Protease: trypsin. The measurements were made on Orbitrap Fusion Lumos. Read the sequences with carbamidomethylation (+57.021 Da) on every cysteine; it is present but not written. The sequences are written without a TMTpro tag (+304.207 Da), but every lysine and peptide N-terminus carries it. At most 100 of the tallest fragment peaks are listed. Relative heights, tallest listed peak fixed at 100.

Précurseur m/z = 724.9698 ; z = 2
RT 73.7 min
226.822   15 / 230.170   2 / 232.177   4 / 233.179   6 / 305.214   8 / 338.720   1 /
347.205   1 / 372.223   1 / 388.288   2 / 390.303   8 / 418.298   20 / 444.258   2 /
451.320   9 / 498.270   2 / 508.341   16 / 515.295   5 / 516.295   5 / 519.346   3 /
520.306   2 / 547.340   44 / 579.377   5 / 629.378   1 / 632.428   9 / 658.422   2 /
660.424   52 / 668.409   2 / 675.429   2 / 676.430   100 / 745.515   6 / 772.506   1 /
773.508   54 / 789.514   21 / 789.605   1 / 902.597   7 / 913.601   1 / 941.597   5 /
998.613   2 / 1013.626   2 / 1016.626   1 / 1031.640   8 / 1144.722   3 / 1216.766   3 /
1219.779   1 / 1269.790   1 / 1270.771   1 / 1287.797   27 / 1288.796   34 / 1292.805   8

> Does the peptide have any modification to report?
Negative.

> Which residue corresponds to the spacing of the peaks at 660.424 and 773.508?
Gap of 113.084 observed, consistent with residue mass 113.084 for leucine or isoleucine (L/I).

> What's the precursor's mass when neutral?
(m/z − 1.00728) × 2 = 1447.925 Da.

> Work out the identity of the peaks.
whole tag (305.214), y4++ (338.720), a1 (390.303), b1 (418.298), y1 (451.320), y2 (508.341), a2 (519.346), b2 (547.340), y3 (579.377), a3 (632.428), y4-H2O (658.422), b3 (660.424), y4 (676.430), a4 (745.515), b4 (773.508), y5 (789.514), y6 (902.597), a6 (913.601), b6 (941.597), b7 (998.613), y7-H2O (1013.626), y7 (1031.640)

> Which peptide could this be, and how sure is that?
#1 LEILPAGK: 99%

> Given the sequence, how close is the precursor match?
The expected m/z is 724.9702, making the error -0.6 ppm.